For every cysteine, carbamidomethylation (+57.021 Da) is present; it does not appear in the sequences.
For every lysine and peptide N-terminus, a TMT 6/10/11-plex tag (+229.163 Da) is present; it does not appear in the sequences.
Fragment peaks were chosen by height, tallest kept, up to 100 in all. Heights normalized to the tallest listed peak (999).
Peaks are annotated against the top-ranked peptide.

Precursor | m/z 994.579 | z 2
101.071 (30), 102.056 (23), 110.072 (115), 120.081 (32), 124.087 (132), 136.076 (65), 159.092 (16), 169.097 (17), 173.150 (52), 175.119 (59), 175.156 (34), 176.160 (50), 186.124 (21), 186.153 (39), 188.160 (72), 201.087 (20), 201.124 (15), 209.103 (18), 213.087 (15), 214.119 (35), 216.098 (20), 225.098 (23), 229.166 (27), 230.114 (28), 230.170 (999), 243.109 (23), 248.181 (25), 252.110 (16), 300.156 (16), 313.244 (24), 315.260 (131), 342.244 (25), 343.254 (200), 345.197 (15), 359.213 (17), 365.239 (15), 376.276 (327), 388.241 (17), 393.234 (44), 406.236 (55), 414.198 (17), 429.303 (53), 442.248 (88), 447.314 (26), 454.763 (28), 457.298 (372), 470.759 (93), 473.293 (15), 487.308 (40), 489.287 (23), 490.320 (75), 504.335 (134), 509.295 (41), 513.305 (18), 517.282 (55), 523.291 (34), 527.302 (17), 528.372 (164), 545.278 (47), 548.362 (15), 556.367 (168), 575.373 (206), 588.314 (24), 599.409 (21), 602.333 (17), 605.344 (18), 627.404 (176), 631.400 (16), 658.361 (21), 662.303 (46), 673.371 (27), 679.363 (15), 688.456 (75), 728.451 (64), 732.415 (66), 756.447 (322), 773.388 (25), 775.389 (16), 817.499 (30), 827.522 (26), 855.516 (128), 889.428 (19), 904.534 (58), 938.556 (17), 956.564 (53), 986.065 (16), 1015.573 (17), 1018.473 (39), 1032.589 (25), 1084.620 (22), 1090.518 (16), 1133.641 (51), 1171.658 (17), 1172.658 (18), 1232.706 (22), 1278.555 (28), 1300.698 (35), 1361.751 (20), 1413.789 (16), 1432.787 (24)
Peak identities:
y1 +K	376.276
y2 +Q	504.335
y3 +A	575.373
y4 +I	688.456
y5 +E	817.499
y6 +S	904.534
y7 +Q	1032.589
y8 +T	1133.641
y9 +V	1232.706
y10 +E	1361.751
y11 +A	1432.787
b1 +L	343.254
b2 +N	457.298
b3 +V	556.367
b4 +A	627.404
b5 +E	756.447
b6 +V	855.516
b7 +T	956.564
b8 +Q	1084.620
b9 +S	1171.658
b10 +E	1300.698
b11 +I	1413.789
y2-NH3	487.308
y7-NH3	1015.573
b7-H2O	938.556
a1	315.260
a2	429.303
a3	528.372
a4	599.409
a5	728.451
a6	827.522
prec-NH3^2	986.065
int(NV-CO)	186.124
int(AE)	201.087
int(VT)	201.124
int(NV)	214.119
int(QS)	216.098
int(TQ)	230.114
int(VAE)	300.156
int(NVAE)	414.198
Q immonium	101.071
E immonium	102.056
intact tag	230.170
b9 iso1	1172.658
Possible identities: {"LNVAEVTQSEIAQK": 0.99}
Formula: C81[13C]8H152N20[15N]2O28; Calculated mass: 1987.1356 Da; Share of listed intensity explained: 68%; Bond coverage: 13 of 13; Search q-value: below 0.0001; Protein: Alpha-parvin (Parva, Q9EPC1); Protein's organism: Mus musculus; Neutral mass: 1987.143 Da

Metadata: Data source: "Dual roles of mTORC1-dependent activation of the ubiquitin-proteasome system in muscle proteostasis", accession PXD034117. Taxon: Mus musculus. The sample: material: skeletal muscle. Protein digestion was performed with trypsin. Mass spectrometer used: Q Exactive HF.